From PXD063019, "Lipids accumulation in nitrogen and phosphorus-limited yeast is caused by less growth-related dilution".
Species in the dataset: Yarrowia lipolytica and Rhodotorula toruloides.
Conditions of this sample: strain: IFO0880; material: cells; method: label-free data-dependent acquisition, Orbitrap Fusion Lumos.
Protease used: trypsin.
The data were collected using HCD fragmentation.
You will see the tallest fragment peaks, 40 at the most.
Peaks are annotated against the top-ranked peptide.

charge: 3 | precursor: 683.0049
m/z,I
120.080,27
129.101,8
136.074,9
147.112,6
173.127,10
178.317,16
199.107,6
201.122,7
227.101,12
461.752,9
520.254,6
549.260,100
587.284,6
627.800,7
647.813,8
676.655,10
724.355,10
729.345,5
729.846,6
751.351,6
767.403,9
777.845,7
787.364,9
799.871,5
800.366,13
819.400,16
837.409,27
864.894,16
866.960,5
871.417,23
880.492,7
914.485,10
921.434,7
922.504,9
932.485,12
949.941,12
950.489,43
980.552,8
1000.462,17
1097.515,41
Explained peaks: y9++ (549.260), b9 (950.489), y9 (1097.515), Imm-F (120.080), b8 (837.409), y7 (871.417), y8 (1000.462), b8-H2O (819.400), internal PE (227.101), b9-H2O (932.485), y6 (724.355), a9 (922.504), Imm-Y (136.074), y1-H2O (129.101), y2-NH3 (201.122), y1 (147.112), internal PE-CO (199.107), b5-H2O (520.254)
Likeliest peptide: EGTIHLEGIPEFDDLYAK (fairly confident)
PTMs: none; Elemental formula: C93H139N21O31; Calculated monoisotopic mass: 2045.9946 Da; Mass error: -0.8 ppm; Matched intensity: 66%; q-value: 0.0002; Residues whose order the peaks leave open: E1-G8, D13-A17